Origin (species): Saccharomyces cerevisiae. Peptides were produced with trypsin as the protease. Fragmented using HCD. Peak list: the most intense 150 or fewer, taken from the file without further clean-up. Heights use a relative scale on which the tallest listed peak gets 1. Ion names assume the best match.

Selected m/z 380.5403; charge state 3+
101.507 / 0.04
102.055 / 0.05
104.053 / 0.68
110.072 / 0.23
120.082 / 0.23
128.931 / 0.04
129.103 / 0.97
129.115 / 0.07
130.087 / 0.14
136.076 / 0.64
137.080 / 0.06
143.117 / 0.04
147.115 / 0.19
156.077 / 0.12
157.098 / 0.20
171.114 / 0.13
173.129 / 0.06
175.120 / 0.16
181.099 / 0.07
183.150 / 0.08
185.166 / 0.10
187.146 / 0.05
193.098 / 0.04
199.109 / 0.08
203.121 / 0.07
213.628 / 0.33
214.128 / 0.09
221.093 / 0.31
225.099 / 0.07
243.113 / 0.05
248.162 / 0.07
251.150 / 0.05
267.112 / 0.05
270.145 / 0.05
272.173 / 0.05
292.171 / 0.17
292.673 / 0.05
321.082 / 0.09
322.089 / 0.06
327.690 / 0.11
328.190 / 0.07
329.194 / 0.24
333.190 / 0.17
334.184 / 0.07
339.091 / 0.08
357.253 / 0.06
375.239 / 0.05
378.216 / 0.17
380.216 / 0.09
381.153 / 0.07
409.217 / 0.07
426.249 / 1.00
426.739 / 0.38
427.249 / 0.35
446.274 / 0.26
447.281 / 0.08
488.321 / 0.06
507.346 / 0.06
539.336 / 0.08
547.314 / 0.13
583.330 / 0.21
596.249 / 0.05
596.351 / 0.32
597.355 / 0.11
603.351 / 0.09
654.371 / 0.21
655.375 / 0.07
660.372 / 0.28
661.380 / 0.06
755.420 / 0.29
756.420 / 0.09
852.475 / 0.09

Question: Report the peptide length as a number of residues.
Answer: A total of 11 residues.

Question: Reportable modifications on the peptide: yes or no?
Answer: No modification to report.

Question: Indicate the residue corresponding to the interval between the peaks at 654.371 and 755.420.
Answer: Here the gap is 101.049, a match for threonine (T) with its residue mass of 101.048.

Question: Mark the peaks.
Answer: [(175.120, "y1 +R"), (333.190, "y3 +SA"), (446.274, "y4 +L"), (583.330, "y5 +H"), (292.171, "y5^2"), (654.371, "y6 +A"), (327.690, "y6^2"), (755.420, "y7 +T"), (378.216, "y7^2"), (852.475, "y8 +P"), (426.739, "y8^2"), (157.098, "b2 +GV"), (129.103, "a2"), (171.114, "int(PT-28)"), (181.099, "int(PT-18)"), (199.109, "int(PT)"), (251.150, "int(HL)"), (270.145, "int(PTA)"), (104.053, "imm M"), (110.072, "imm H"), (129.115, "imm R"), (292.673, "y5^2 isotope"), (328.190, "y6^2 isotope"), (447.281, "y4 isotope"), (655.375, "y6 isotope"), (756.420, "y7 isotope")]

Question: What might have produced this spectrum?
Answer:
1) GVMPTAHLSAR	0.99